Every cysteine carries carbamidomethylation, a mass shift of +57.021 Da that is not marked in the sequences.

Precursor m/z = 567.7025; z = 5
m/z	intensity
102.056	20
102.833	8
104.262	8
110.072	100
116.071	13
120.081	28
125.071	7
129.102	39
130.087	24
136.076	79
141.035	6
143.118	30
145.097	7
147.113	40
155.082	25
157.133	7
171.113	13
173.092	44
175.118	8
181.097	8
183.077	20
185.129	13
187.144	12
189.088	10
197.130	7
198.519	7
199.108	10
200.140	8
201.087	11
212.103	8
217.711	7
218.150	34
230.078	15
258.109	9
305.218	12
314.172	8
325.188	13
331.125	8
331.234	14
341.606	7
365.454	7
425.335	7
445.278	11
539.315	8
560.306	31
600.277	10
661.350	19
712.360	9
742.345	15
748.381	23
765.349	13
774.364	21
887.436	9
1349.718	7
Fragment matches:
147.113 → y1 +K
218.150 → y2 +A
331.234 → y3 +L
445.278 → y4 +N
560.306 → y5 +D
661.350 → y6 +T
748.381 → y7 +S
201.087 → b2 +EA
258.109 → b3 +G
129.102 → y1-H2O
130.087 → y1-NH3
200.140 → y2-H2O
183.077 → b2-H2O
774.364 → b7-H2O
102.056 → a1
173.092 → a2
143.118 → int. GI-CO
157.133 → int. AL-CO
171.113 → int. GI
181.097 → int. PT-H2O
185.129 → int. AL
189.088 → int. ST
199.108 → int. PT
230.078 → int. DN
331.125 → int. TDN
600.277 → int. PTYHT
110.072 → imm H
120.081 → imm F
136.076 → imm Y
Leading candidate: EAGIFHHLITLPTYHTAALSTDNLAK - probable
PTMs: none; Error: -0.1 ppm; Matched intensity: 75%; Bond coverage: 9 of 25; Protein match: Isocitrate lyase (iclA, Q0K9L3); Protein's organism: Cupriavidus necator; Residues the ladder does not order: E1-A2, I4-L19

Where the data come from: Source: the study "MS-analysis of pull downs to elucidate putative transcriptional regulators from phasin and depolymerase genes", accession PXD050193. The sample originates from Cupriavidus necator H16. The sample: strain: Re2058/pCB113 (derived from H16); material: promoter pull-down eluate from crude protein extract; medium: mineral salts medium with canola oil and urea; treatment: promoter DNA pull-down. The proteins had been digested by trypsin. MS used: Q Exactive HF. The software merged each recognised isotope cluster into one peak at charge 1.